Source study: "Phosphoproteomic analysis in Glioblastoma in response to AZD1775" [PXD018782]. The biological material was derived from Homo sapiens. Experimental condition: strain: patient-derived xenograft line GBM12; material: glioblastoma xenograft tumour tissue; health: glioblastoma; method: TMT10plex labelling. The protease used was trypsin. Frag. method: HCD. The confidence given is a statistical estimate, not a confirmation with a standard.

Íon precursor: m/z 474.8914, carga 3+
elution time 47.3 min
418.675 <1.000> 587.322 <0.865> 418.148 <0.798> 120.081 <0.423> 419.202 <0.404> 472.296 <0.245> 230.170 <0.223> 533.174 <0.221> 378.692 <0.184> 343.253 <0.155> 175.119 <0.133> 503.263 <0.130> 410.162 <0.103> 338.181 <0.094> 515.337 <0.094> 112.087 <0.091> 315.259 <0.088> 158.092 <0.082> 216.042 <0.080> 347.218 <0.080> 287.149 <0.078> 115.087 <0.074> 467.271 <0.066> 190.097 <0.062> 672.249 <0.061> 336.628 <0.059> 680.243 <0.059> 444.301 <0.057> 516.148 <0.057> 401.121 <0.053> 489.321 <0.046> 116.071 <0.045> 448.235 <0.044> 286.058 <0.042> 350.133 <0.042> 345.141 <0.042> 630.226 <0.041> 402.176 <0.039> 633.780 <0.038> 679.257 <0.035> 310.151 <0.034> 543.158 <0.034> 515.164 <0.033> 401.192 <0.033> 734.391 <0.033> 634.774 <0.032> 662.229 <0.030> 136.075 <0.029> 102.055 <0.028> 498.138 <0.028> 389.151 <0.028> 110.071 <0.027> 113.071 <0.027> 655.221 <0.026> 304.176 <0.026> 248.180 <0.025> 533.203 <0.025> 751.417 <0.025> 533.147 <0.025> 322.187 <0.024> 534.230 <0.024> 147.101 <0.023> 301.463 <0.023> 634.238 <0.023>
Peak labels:
- 175.119: y1
- 418.148: y2
- 533.174: y3
- 345.141: y4 2+
- 418.675: y5 2+
- 343.253: b1
- 472.296: b2
- 587.322: b3
- 734.391: b4
- 503.263: b6 2+
- 158.092: y1-NH3
- 401.121: y2-NH3
- 515.164: y3-H2O
- 516.148: y3-NH3
- 672.249: y4-NH3
- 336.628: y4-NH3 2+
- 410.162: y5-NH3 2+
- 315.259: a1
- 444.301: a2
- 304.176: int(FR)
- 419.202: int(DFR)
- 534.230: int(DFRD)
- 662.229: int(FRDY(ph))
- 102.055: E immonium
- 112.087: R-NH3 immonium
- 120.081: F immonium
- 136.075: Y immonium
- 216.042: Y(ph) immonium
- 230.170: intact tag
Candidate: (tmt)-LEDFRDY(ph)R (secure)
Modified residues: a TMT 6/10/11-plex tag on the N-terminus and phosphorylation on Y7
Theoretical neutral mass: 1421.6543 Da
Precursor error: -1.4 ppm
Explained intensity: 77%
Bonds covered: 7 of 7
Measured neutral mass: 1421.652 Da
Order taken from the database: none